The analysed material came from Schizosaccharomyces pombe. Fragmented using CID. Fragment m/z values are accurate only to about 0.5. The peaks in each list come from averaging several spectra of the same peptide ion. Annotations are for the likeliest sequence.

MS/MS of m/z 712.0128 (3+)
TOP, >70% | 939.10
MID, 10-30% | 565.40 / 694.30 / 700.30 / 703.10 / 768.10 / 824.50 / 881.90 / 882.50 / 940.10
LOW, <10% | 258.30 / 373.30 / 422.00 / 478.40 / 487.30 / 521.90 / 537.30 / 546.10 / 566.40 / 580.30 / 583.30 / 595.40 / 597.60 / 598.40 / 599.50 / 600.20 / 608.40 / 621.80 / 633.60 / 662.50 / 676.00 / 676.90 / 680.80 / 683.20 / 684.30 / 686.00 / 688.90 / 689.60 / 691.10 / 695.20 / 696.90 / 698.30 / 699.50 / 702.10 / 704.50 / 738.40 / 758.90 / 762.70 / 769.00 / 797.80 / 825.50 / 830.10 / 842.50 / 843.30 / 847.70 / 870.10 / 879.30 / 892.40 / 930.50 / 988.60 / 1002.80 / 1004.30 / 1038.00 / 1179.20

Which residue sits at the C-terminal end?
Lysine, written K.

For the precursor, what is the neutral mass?
In daltons, 2133.017, from (m/z − 1.00728) × 3.

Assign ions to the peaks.
258.30: b2, 487.30: b4, 521.90: y9²⁺, 565.40: y10²⁺, 583.30: b5-NH3, 600.20: b5, 608.40: y5, 694.30: y12-H2O²⁺, 768.10: y13²⁺, 824.50: y14²⁺ or y7-H2O, 842.50: y7, 881.90: y15²⁺, 892.40: b7, 939.10: y16²⁺

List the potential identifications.
AWNDLEYISSLPHPYNSK, 0.99

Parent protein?
Vacuolar membrane protease (SPCC1919.12c, O94479), residues 59 to 76.

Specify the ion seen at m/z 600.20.
Identity of m/z 600.20: b5 - the first 5 residues (AWNDL), charge 1+.